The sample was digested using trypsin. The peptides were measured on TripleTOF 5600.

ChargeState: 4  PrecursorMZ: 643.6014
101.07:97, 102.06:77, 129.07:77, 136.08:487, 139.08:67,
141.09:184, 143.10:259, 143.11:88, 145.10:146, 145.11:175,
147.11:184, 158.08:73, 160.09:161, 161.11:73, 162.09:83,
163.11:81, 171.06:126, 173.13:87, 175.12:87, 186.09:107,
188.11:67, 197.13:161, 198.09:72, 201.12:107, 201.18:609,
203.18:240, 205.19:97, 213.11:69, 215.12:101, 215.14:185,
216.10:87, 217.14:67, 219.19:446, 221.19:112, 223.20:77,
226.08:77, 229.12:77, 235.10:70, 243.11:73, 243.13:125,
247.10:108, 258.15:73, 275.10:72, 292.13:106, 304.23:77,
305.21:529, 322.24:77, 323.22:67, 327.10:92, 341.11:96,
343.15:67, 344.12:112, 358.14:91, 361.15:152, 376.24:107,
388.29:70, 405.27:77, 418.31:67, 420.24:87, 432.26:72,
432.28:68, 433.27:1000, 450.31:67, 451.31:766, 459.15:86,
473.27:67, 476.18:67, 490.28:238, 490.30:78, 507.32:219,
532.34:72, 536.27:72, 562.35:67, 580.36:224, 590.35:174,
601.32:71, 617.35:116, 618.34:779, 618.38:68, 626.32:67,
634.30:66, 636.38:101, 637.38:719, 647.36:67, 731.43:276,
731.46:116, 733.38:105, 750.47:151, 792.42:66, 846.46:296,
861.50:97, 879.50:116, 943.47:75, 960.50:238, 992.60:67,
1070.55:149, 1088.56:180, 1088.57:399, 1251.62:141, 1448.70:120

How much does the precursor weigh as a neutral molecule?
The expression (m/z − 1.00728) × 4 evaluates to 2570.376 Da.

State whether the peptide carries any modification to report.
Yes. What should be reported: an iTRAQ 8-plex tag on the N-terminus and an iTRAQ 8-plex tag on K17.

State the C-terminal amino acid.
Lysine, i.e. K.

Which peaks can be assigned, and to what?
y1 = 451.31 | y2 = 580.36 | y3 = 637.38 | y4 = 750.47 | y5 = 879.50 | y6 = 992.60 | b1 = 433.27 | b2 = 490.28 | b3 = 618.34 | b4 = 731.43 | b5 = 846.46 | b6 = 960.50 | b7 = 1088.57 | b8 = 1251.62 | y2-H2O = 562.35 | y5-H2O = 861.50 | b2-NH3 = 473.27 | b3-NH3 = 601.32 | b6-NH3 = 943.47 | b7-H2O = 1070.55 | b10-H2O = 1448.70 | a1 = 405.27 | a3 = 590.35 | internal-SL-CO = 173.13 | internal-GQ = 186.09 | internal-SL = 201.12 | internal-LE-CO = 215.14 | internal-QS = 216.10 | internal-ID = 229.12 | internal-NQ = 243.11 | internal-LE = 243.13 | internal-QY = 292.13 | internal-DNQ = 358.14 | imm. Q = 101.07 | imm. E = 102.06 | imm. Y = 136.08 | tag ion = 305.21

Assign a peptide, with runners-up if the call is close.
(itraq8)-QGQIDNQYQSLLELGEK(itraq8)
Estimated confidence: 99%

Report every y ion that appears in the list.
y1, y2, y3, y4, y5 and y6.

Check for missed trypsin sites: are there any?
No, none.

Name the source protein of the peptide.
Isoform 2 of Spectrin alpha chain, non-erythrocytic 1 (Sptan1, P16546-2), residues 1046 to 1062.